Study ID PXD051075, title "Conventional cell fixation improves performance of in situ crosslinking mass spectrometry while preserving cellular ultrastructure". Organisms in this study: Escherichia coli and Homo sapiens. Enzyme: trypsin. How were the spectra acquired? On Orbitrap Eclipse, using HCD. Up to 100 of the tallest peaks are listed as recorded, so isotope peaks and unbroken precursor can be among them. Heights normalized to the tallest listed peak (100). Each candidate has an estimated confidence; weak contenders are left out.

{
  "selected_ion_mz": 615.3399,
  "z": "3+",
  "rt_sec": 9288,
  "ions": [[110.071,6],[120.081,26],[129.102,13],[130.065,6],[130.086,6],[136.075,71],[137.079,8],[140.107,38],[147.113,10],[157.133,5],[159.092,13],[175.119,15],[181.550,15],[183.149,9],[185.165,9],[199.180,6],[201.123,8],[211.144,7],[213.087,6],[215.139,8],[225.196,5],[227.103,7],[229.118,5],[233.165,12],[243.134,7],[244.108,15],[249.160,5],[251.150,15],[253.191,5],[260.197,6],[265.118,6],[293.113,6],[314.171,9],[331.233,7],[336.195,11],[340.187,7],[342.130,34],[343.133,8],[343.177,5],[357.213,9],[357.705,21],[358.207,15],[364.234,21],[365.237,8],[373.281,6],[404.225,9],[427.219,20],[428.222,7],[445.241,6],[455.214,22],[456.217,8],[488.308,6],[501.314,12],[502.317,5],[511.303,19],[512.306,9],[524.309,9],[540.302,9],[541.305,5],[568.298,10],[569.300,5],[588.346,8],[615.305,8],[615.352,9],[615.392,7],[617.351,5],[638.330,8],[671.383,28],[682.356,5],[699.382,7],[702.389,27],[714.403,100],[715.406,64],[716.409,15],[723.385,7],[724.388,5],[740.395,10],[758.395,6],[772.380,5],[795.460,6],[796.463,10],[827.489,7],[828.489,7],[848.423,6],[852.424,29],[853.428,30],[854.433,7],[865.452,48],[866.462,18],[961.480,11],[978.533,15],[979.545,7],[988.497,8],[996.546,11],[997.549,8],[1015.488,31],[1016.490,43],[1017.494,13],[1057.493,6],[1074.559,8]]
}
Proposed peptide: (-17.03)-QYLHLPPEIVPASLQR [90%]
Modified residues: cyclisation to pyroglutamate on the N-terminus
Elemental formula: C86H134N22O23
Calculated monoisotopic mass: 1842.9992 Da
Precursor mass error: -0.7 ppm
Intensity explained: 12%
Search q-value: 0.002
Residues the ladder does not order: Q1-L5, P6-E8, P11-Q15
Explained peaks: 110.071: imm(H) | 136.075: imm(Y) | 137.079: imm(Y) iso1 | 175.119: y1+ | 336.195: y6++ | 638.330: b5+ | 671.383: y6+ | 961.480: b8+ | 1074.559: b9+
Further peaks fit a co-eluting peptide: LHLFPDEYIPEDILK (3+, m/z 614.66): 147.113: y1+ | 251.150: b2+ | 260.197: y2+ | 364.234: b3+ | 373.281: y3+ | 488.308: y4+ | 511.303: b4+ | 617.351: y5+ | 714.403: y6+ | 723.385: b6+ | 827.489: y7+ | 852.424: b7+ | 1015.488: b8+